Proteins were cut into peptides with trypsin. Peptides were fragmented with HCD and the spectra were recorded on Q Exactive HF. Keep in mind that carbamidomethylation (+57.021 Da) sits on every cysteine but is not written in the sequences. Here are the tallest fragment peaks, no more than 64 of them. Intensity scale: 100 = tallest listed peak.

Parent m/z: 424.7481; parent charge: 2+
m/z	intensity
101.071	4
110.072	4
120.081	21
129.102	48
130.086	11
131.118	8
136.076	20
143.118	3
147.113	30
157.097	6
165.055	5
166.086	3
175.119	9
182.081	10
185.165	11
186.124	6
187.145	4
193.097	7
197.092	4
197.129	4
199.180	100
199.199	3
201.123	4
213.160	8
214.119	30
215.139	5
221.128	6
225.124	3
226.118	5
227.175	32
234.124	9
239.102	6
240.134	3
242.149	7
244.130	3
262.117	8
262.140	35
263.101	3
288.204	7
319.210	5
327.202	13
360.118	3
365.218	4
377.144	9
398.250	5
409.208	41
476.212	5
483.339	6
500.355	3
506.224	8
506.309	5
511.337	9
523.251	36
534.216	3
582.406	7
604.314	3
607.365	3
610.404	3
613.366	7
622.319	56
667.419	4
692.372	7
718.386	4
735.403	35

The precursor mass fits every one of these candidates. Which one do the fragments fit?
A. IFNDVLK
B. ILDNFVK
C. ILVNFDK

Select C (ILVNFDK).

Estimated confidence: very strong
Peak annotations: 120.081 is F immonium, 129.102 is y1-H2O, 130.086 is y1-NH3, 147.113 is y1, 185.165 is int LV-CO, 186.124 is int VN-CO, 199.180 is a2, 213.160 is int LV, 214.119 is int VN, 227.175 is b2, 234.124 is int NF-CO, 244.130 is y2-H2O, 262.117 is int NF, 262.140 is y2, 263.101 is int FD, 327.202 is int LVN, 377.144 is int NFD, 409.208 is y3, 476.212 is int VNFD, 506.224 is y4-NH3, 523.251 is y4, 604.314 is y5-H2O, 622.319 is y5, 735.403 is y6